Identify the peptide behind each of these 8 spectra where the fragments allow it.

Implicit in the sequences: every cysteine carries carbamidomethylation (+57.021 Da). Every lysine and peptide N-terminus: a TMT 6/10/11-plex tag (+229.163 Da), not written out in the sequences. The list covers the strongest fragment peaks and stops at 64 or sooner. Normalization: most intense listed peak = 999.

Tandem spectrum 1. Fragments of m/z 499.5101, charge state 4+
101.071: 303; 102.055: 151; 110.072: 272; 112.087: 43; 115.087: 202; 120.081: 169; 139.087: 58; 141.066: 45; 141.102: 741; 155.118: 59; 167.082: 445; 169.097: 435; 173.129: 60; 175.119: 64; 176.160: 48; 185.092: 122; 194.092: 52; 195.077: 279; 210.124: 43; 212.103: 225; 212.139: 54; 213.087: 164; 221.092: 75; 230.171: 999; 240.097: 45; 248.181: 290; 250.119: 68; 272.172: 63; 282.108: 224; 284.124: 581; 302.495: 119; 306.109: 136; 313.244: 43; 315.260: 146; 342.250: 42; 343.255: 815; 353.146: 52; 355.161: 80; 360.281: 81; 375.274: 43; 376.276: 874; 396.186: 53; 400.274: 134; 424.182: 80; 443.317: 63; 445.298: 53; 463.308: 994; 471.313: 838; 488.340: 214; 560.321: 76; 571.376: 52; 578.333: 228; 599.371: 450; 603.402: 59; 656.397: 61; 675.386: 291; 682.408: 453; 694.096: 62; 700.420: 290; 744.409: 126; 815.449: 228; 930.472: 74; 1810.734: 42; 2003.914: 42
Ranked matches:
- LQQTVPADAS(ph)PDSK (0.99)
Modifications: phosphorylation on S10
Explained intensity: 69%
Labelled peaks:
101.071,immonium Q
141.102,int(PA-CO)
169.097,int(PA)
185.092,int(PD-CO)
213.087,int(PD)
230.171,tag ion
284.124,int(PAD)
315.260,a1
343.255,b1
355.161,int(PADA)
376.276,y1
443.317,a2
445.298,y2-H2O
463.308,y2
471.313,b2
560.321,y3-H2O
571.376,a3
578.333,y3
599.371,b3
675.386,y4
682.408,b4-H2O
700.420,b4
744.409,y5-H3PO4
815.449,y6-H3PO4
930.472,y7-H3PO4

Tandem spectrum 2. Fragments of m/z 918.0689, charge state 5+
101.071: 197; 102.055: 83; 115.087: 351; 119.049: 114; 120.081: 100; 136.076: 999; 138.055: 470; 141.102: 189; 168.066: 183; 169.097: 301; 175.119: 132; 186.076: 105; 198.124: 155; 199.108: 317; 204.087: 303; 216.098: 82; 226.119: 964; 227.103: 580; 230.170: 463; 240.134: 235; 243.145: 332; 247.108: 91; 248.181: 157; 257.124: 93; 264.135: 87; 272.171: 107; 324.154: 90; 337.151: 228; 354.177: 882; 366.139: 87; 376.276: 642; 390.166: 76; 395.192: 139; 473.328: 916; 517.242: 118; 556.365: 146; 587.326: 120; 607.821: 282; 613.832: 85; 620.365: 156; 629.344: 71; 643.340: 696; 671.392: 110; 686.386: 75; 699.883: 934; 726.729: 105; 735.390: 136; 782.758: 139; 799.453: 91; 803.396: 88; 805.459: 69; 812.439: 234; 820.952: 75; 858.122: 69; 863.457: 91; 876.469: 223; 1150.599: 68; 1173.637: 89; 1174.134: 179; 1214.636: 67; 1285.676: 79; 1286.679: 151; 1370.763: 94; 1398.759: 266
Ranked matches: no confident match

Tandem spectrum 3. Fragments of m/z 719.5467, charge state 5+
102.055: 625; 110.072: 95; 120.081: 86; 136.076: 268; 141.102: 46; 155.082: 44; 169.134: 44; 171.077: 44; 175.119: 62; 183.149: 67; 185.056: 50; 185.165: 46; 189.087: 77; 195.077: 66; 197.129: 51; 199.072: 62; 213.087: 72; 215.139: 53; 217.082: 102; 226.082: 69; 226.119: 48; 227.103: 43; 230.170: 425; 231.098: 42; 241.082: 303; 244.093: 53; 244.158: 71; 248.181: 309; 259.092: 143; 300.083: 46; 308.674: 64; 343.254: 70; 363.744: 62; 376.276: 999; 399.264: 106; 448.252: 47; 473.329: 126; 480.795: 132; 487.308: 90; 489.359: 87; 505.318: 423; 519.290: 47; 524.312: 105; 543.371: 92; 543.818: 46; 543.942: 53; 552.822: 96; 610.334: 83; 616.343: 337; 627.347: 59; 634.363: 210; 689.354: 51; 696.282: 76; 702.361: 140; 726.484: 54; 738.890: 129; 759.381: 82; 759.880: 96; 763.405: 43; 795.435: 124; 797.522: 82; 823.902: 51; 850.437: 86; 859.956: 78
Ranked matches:
- RGLVAAYSGDS(ph)DNEEELVERLESEEEK via the M+2 peak (0.85)
- RGLVAAYSGDS(ph)DN(deam)EEELVERLESEEEK via the M+1 peak (0.10)
The extra dalton could be deamidation or an isotope peak.
Modifications: phosphorylation on S11
Explained intensity: 75%
Labelled peaks (top candidate):
102.055,immonium E
136.076,immonium Y
189.087,int(ES-CO)
199.072,int(ES-H2O)
217.082,int(ES)
226.082,int(NE-H2O)
230.170,tag ion
231.098,int(EE-CO)
241.082,int(EE-H2O)
244.093,int(NE)
244.158,y2-H2O^2
259.092,int(EE)
363.744,b5^2
376.276,y1
399.264,b6^2
480.795,b7^2
487.308,y2-H2O
505.318,y2
524.312,b8^2
543.818,b9-H2O^2
552.822,b9^2
610.334,b10^2
616.343,y3-H2O
634.363,y3
689.354,y9^2
702.361,b12-H3PO4^2
726.484,b5
738.890,y10^2
759.381,b13-H3PO4^2
759.880,b13-H3PO4^2 iso1
763.405,y4
795.435,y11^2
797.522,b6
823.902,b14-H3PO4^2
850.437,y5
859.956,y12^2

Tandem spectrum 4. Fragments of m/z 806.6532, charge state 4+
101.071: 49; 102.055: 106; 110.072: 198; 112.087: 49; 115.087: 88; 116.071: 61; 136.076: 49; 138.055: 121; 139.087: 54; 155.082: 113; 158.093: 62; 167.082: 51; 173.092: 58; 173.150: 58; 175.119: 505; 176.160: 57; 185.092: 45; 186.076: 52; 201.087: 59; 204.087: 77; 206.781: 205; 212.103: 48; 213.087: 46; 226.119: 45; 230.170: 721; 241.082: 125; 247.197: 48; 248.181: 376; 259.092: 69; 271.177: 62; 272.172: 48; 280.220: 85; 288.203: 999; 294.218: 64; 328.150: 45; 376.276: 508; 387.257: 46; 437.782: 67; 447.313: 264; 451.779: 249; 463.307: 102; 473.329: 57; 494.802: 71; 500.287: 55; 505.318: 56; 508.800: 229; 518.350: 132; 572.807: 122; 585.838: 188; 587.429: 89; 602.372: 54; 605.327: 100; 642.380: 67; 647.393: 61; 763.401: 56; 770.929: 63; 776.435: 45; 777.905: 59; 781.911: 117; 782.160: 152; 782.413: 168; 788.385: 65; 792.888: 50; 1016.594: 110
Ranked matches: no peptide assigned

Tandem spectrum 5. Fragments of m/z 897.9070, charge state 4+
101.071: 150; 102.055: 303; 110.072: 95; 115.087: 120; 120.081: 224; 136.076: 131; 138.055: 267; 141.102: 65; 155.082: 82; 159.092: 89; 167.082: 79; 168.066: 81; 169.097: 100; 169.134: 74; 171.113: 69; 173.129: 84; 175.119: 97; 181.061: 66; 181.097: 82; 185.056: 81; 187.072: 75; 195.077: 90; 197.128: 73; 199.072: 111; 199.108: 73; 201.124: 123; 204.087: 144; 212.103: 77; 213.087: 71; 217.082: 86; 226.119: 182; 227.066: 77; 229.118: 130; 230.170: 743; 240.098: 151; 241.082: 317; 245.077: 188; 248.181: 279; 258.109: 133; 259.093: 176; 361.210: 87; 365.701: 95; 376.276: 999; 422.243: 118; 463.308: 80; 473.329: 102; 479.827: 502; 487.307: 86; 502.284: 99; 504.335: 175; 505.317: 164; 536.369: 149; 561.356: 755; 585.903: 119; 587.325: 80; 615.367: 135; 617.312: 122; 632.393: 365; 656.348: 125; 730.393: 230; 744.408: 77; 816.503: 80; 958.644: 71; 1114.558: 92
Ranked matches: not identified

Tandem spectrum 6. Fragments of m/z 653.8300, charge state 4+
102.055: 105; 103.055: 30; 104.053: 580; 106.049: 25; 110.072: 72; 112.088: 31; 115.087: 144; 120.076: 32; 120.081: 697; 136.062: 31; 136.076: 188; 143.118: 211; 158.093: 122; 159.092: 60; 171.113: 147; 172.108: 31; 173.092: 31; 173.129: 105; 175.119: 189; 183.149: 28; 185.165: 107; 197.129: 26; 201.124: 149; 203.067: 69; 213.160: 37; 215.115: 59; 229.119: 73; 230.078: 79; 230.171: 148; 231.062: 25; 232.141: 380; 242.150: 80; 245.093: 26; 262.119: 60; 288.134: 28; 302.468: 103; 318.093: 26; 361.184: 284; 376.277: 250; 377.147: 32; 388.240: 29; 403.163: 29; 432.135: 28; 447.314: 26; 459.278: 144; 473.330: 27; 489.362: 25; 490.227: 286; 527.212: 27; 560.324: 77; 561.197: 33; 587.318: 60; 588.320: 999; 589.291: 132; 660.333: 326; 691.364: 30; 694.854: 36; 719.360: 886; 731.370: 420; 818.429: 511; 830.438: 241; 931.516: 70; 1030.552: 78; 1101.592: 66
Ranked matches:
- SAAEMVLSDDNFASIVAAVEEGR via the M+2 peak (0.99)
Modifications: only the fixed ones
Explained intensity: 86%
Labelled peaks:
102.055,immonium E
104.053,immonium M
112.088,immonium R-NH3
120.081,immonium F
143.118,int(VA-CO)
158.093,y1-NH3
171.113,int(VA)
173.129,int(LS-CO)
175.119,y1
185.165,int(VL-CO)
201.124,int(LS)
203.067,int(SD)
213.160,int(VL)
215.115,y2-NH3
229.119,int(VE)
230.078,int(DN)
230.171,tag ion
231.062,int(DD)
232.141,y2
242.150,int(VAA)
262.119,int(NF)
318.093,int(SDD)
361.184,y3
377.147,int(DNF)
388.240,b2
403.163,int(AAEM)
432.135,int(SDDN)
459.278,b3
490.227,y4
560.324,a4
588.320,b4
589.291,y5
660.333,y6
691.364,a5
719.360,b5
731.370,y7
818.429,b6
830.438,y8
931.516,b7
1030.552,y10
1101.592,y11

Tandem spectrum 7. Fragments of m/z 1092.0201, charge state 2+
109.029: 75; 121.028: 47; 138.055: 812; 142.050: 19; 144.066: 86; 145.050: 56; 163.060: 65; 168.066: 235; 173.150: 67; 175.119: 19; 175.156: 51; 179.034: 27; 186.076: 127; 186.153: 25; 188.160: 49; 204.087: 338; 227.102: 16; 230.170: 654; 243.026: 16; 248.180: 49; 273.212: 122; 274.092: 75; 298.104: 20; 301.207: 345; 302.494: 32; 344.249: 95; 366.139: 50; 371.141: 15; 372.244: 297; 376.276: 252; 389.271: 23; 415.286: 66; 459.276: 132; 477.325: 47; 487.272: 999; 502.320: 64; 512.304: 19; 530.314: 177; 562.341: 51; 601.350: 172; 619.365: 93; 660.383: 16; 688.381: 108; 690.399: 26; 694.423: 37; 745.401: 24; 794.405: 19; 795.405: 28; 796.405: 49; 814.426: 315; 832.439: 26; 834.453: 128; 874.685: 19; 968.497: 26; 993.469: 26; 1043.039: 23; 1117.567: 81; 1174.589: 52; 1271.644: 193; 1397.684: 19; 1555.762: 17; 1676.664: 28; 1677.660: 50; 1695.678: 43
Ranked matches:
- AASAASGS(ph)PGPGEGSAGGEK (0.99)
Modifications: phosphorylation on S8
Explained intensity: 48%
Labelled peaks:
230.170,tag ion
273.212,a1
301.207,b1
344.249,a2
372.244,b2
376.276,y1
459.276,b3
502.320,a4
512.304,b4-H2O
530.314,b4
562.341,y3
601.350,b5
619.365,y4
660.383,a6
688.381,b6
690.399,y5
745.401,b7
814.426,b8-H3PO4
834.453,y7
968.497,b10-H3PO4
1043.039,p-H3PO4^2
1117.567,y10
1174.589,y11
1271.644,y12
1397.684,y14-H3PO4
1555.762,y16-H3PO4

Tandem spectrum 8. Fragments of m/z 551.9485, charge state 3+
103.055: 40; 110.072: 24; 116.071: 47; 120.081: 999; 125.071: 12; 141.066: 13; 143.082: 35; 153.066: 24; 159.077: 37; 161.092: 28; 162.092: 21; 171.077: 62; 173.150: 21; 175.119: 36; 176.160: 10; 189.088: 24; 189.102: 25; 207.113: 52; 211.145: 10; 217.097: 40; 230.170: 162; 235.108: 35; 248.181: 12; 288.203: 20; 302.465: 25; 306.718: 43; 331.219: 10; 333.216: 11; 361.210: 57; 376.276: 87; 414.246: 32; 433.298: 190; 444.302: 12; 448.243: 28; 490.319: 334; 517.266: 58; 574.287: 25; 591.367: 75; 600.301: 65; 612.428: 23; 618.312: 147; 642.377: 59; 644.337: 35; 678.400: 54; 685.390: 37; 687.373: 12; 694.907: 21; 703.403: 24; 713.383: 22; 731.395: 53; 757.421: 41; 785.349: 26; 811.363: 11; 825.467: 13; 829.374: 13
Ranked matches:
- MSS(ph)TIFSTGGK (0.90)
- MSST(ph)IFSTGGK (0.05)
The peaks do not settle the modification site.
Modifications: phosphorylation on S3
Explained intensity: 75%
Labelled peaks (top candidate):
120.081,immonium F
141.066,int(TG-H2O)
159.077,int(TG)
161.092,int(ST-CO)
171.077,int(ST-H2O)
189.088,int(ST)
207.113,int(FS-CO)
217.097,int(FS-H2O)
230.170,tag ion
235.108,int(FS)
333.216,a1
361.210,b1
376.276,y1
433.298,y2
448.243,b2
490.319,y3
517.266,b3-H3PO4
591.367,y4
618.312,b4-H3PO4
678.400,y5
731.395,b5-H3PO4
811.363,b5-H2O
825.467,y6
829.374,b5

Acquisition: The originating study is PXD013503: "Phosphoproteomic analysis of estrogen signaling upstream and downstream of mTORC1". The sample was prepared from Homo sapiens. Instrument for these spectra: Q Exactive.